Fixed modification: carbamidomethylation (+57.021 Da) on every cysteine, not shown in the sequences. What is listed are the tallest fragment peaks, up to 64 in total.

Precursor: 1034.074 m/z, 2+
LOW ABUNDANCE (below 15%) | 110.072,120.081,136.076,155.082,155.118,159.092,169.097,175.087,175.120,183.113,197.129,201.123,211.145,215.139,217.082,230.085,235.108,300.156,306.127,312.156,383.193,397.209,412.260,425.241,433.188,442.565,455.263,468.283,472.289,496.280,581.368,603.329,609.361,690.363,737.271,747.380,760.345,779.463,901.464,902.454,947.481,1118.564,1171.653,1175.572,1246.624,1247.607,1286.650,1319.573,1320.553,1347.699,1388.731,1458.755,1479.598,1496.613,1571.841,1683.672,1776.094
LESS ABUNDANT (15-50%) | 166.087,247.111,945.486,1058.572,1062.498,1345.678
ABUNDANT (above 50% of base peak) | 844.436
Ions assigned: 175.120 y1 +R; 603.329 y5; 1062.498 y10; 1175.572 y11 +L; 1246.624 y12 +A; 1345.678 y13 +V; 1458.755 y14 +I; 1571.841 y15 +I; 211.145 b2 +IP; 425.241 b4 +VD; 496.280 b5 +A; 609.361 b6 +I; 468.283 a5; 581.368 a6; 300.156 internal-DAI; 312.156 internal-PVD; 383.193 internal-PVDA
Candidate peptides:
* IPVDAIIVALGNSSNPLMSR (99%)
Monoisotopic mass: 2066.1194 Da | Protein match: NADPH-dependent glutamate synthase (sudA, A0A0B7GTF1) | Neutral mass: 2066.133 Da | Order taken from the database: I1-P2, V3-D4, G11-N15, P16-S19
Looks chimeric with: VM[+15.9949]WCFYEHPAIDFTDIITPGSMPSLR/3 at m/z 1033.82, with 247.111 b2; 433.188 b3; 472.289 y4; 690.363 y6; 747.380 y7; 844.436 y8; 945.486 y9; 1058.572 y10; 1171.653 y11

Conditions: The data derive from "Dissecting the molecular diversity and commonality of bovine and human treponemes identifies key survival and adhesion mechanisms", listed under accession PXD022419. The sample: material: cell pellet. The enzyme used for digestion was trypsin. Instrument = Q Exactive.